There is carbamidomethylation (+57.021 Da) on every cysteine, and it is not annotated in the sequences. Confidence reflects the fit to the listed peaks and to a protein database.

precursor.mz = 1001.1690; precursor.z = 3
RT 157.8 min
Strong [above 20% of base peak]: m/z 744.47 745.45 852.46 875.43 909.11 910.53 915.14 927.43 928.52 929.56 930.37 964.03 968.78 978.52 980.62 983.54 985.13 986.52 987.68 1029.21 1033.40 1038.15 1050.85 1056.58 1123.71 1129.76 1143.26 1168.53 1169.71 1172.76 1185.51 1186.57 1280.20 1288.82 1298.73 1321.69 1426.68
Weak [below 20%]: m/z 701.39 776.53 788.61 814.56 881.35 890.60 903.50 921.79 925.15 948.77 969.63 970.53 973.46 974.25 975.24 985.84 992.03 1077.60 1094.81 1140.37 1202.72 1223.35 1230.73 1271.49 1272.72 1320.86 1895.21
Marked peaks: 701.39 (y13 2+ or b6) | 744.47 (y7) | 745.45 (y7 M+1) | 788.61 (y15 2+) | 852.46 (y16 2+) | 875.43 (y8) | 909.11 (y17 2+) | 910.53 (b8-NH3) | 927.43 (b8) | 928.52 (b8 M+1) | 973.46 (y18 2+) | 986.52 (y9-NH3) | 987.68 (y9-NH3 M+1) | 1038.15 (y19 2+) | 1056.58 (b9) | 1094.81 (y20 2+) | 1129.76 (b20 2+) | 1168.53 (b10-NH3) | 1169.71 (b10-NH3 M+1) | 1185.51 (b10) | 1288.82 (y12) | 1298.73 (b11) | 1426.68 (b12)
Best match: DNETLQLIEEIQSSIGDLQMPANTTLK
Match confidence: good, 90%
Modified residues: none
Elemental formula: C127H213N33O48S
Theoretical neutral mass: 3000.4961 Da
Matched intensity: 47%
Bond coverage: 9 of 26
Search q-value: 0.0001
Precursor neutral mass: 3000.485 Da
Order not fixed by the main ion series: D1-L7, S13-I15, G16-Q19, P21-K27

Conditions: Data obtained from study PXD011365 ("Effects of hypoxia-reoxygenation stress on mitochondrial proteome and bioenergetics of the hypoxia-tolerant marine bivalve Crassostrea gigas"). Sample: Magallana gigas. Sample conditions: material: gill mitochondria; extract: phosphoprotein-enriched mitochondrial proteins. Peptides were generated by digestion with trypsin. Ion dissociation was performed by CID. Fragments were measured at unit resolution, so match them within 0.5 m/z.